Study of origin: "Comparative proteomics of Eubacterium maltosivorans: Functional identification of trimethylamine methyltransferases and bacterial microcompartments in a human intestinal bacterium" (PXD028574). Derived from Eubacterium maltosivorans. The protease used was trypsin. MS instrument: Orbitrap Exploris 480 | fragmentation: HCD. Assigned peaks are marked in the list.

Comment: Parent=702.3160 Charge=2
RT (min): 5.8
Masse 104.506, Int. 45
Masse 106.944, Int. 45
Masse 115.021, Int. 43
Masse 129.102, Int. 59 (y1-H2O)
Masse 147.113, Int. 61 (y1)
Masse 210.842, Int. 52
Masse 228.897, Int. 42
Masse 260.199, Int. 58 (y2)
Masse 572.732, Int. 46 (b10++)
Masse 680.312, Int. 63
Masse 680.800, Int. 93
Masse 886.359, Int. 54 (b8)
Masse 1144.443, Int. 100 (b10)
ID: TPGREDDDEEIK
Probability: 90%
Modified residues: none
Theoretical neutral mass: 1402.6212 Da
Precursor mass error: -2.7 ppm
Bonds covered: 3 of 11
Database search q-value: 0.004
Taxon: Eubacterium maltosivorans